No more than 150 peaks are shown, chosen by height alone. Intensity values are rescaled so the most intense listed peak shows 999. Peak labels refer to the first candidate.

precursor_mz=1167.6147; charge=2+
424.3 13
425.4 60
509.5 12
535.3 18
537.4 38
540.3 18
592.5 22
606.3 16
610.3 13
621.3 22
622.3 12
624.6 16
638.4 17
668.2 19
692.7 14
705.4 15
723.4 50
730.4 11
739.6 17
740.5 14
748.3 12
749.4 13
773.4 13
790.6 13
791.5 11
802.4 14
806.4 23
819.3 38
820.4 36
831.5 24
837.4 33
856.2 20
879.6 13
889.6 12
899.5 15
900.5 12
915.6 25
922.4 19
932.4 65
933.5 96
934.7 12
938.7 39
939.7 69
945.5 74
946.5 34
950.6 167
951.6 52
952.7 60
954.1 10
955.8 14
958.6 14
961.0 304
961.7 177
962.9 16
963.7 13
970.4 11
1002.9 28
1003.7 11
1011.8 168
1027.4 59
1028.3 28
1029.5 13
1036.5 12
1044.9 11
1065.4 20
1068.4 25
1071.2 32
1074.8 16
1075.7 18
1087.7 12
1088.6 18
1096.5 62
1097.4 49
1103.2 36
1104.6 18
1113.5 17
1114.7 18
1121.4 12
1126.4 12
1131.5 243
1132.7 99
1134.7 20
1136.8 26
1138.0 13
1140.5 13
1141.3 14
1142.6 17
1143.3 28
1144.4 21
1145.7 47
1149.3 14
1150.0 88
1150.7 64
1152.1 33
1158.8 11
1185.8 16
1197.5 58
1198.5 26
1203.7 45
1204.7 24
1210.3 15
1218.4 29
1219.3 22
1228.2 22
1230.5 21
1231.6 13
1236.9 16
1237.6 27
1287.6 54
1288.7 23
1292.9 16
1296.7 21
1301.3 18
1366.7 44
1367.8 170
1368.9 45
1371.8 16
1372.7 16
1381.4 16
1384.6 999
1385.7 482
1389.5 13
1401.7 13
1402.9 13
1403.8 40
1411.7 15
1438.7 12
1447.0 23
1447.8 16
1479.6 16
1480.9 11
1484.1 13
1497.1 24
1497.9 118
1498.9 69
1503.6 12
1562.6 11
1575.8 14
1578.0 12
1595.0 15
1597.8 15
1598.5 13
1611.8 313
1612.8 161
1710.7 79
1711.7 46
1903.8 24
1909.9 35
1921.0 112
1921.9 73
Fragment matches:
425.4	y3 +HIR
831.5	y6 +YQD
945.5	y7 +N
1131.5	y9 +GE
1230.5	y10 +V
1287.6	y11 +G
1384.6	y12 +P
1497.9	y13 +L
1611.8	y14 +N
1921.0	y17 +PLV
961.0	y17 2+
1011.8	y18 2+ +T
723.4	b8
837.4	b9 +N
950.6	b10 +L
1203.7	b13 +PGV
1909.9	b19
1366.7	y12-H2O
1367.8	y12-NH3
933.5	b10-NH3
946.5	y7 M+1
951.6	b10 M+1
1132.7	y9 M+1
1204.7	b13 M+1
1231.6	y10 M+1
1288.7	y11 M+1
1368.9	y12-NH3 M+1
1385.7	y12 M+1
1498.9	y13 M+1
1612.8	y14 M+1
1921.9	y17 M+1
Interpretation: AAGITPLVNLPGVGENYQDHIR
Estimated probability: 99%
Modified residues: none
Elemental formula: C103H164N30O32
Explained intensity: 60%
Bonds covered: 11 of 21
Order taken from the database: A1-I4, P6-V8, G14-E15, Y17-D19, H20-R22

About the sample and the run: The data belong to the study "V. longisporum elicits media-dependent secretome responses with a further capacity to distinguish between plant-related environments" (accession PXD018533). The sample was prepared from Verticillium longisporum. Recorded for this sample: strain: Vl43; material: culture supernatant (exoproteome); medium: simulated xylem medium; time: 4 days in test medium after 4 days pre-culture. The protease used was trypsin. The measurements used LTQ Orbitrap Velos as the mass spectrometer and CID for fragmentation. Fragment m/z values are accurate only to about 0.5.